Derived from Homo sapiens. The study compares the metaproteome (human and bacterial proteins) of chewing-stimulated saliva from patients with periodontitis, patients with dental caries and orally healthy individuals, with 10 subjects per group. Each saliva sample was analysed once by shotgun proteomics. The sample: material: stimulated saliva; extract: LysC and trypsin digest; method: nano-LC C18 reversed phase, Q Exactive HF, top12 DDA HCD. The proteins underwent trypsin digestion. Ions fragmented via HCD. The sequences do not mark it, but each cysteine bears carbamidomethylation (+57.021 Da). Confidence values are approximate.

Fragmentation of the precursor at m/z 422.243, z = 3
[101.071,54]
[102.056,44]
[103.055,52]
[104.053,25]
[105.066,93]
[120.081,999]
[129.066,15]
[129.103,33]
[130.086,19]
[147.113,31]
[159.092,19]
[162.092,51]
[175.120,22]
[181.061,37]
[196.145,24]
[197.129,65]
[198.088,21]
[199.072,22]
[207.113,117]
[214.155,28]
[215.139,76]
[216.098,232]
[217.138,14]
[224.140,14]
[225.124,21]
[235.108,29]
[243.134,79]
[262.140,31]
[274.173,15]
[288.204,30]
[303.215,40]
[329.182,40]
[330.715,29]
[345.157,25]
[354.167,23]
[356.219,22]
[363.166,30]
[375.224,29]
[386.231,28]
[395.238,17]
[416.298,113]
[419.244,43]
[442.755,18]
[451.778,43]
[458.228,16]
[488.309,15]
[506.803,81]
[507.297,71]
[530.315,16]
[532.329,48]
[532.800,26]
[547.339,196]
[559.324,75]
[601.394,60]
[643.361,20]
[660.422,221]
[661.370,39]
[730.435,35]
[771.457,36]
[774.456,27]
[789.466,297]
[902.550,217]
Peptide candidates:
1. FSQIELMLRK, 0.99
Theoretical neutral mass: 1263.7009 Da
Bonds covered: 9 of 9
Protein match: Ankyrin repeat domain-containing protein 22 (ANKRD22, Q5VYY1)
Taxon: Homo sapiens
Precursor neutral mass: 1263.707 Da
Residues the ladder does not order: none
Peak identities:
- Q immonium, 101.071
- E immonium, 102.056
- M immonium, 104.053
- F immonium, 120.081
- y(1)-18, 129.103
- y(1)-17, 130.086
- y(1), 147.113
- internal SQ-18, 198.088
- a(2), 207.113
- internal IE-28, 215.139
- internal SQ, 216.098
- internal IE-18, 225.124
- b(2), 235.108
- internal IE, 243.134
- y(4)^2, 274.173
- y(2), 303.215
- internal SQI, 329.182
- y(5)^2, 330.715
- b(3)-18, 345.157
- internal IEL, 356.219
- b(3), 363.166
- y(6)-18^2, 386.231
- y(6)^2, 395.238
- y(3), 416.298
- y(7)^2, 451.778
- internal SQIE, 458.228
- y(8)-18^2, 506.803
- y(8)-17^2, 507.297
- y(4)-17, 530.315
- y(4), 547.339
- y(9)^2, 559.324
- y(5), 660.422
- y(6)-18, 771.457
- y(6), 789.466
- y(7), 902.550